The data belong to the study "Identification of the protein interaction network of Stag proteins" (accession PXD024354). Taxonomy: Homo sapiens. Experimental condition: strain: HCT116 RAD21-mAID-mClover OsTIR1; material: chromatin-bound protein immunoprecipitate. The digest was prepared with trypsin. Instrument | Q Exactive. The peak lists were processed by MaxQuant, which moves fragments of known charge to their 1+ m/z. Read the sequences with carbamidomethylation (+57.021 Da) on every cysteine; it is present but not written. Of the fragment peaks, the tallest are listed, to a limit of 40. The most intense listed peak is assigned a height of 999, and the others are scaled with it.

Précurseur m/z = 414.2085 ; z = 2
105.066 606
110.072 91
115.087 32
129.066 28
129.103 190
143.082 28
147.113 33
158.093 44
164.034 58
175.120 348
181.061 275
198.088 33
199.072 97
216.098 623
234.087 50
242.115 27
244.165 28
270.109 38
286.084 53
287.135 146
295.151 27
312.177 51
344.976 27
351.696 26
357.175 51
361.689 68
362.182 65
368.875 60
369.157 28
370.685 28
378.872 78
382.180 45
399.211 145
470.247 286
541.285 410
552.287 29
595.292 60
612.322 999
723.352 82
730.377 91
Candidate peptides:
1. SQAAASHR: 99%
Calculated monoisotopic mass: 826.4046 Da; Matched intensity: 68%; Species: Homo sapiens; Neutral mass: 826.402 Da; Order not shown by the fragments: S1-Q2
Peak assignments: imm H 110.072 | internal-AA-CO 115.087 | internal-AA 143.082 | y1-NH3 158.093 | y1 175.120 | b2-H2O 198.088 | b2-NH3 199.072 | b2 216.098 | b3-NH3 270.109 | b3 287.135 | y2-NH3 295.151 | y2 312.177 | y7-H2O 2+ 361.689 | y7-NH3 2+ 362.182 | y3-NH3 382.180 | y3 399.211 | y4 470.247 | y5 541.285 | y6-NH3 595.292 | y6 612.322 | y7-NH3 723.352